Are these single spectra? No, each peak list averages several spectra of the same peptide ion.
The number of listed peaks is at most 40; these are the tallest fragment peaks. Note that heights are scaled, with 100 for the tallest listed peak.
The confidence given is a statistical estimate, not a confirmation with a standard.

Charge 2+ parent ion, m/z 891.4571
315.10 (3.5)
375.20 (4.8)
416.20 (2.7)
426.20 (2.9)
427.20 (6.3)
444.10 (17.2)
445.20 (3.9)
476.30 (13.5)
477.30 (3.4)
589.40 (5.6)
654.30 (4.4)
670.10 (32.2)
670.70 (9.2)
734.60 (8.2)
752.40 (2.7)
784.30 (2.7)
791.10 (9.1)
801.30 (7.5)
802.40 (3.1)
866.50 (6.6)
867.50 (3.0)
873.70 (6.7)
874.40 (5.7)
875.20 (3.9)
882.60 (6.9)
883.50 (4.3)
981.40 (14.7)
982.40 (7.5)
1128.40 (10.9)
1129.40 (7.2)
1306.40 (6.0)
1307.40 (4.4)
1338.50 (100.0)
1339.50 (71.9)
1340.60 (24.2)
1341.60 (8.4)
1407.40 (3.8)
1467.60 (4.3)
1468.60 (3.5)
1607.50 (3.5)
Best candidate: SNLEPLFDNYITSLR
Probability: 0.99
Next best: none
Mods: none
Molecular formula: C80H124N20O26
Theoretical neutral mass: 1780.8996 Da
Explained intensity: 85%
Backbone bonds with an ion: 10 of 14
Order taken from the database: S1-N2, P5-L6, S13-R15
Matched peaks: b3 at 315.10 | y3 at 375.20 | a4 at 416.20 | b4-H2O at 426.20 | b4-NH3 at 427.20 | b4 at 444.10 | b4 iso1 at 445.20 | y4 at 476.30 | y4 iso1 at 477.30 | y5 at 589.40 | b6 at 654.30 | y11^2+ at 670.10 | y12^2+ at 734.60 | y6 at 752.40 | b7-NH3 at 784.30 | y13^2+ at 791.10 | b7 at 801.30 | b7 iso1 at 802.40 | y7 at 866.50 | y7 iso1 at 867.50 | p-H2O^2+ at 882.60 | y8 at 981.40 | y8 iso1 at 982.40 | y9 at 1128.40 | y9 iso1 at 1129.40 | b11 at 1306.40 | b11 iso1 at 1307.40 | y11 at 1338.50 | y11 iso1 at 1339.50 | b12 at 1407.40 | y12 at 1467.60 | y12 iso1 at 1468.60

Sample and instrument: The material is from Rattus norvegicus. Peptides were fragmented with CID. Fragment tolerance: 0.5 m/z.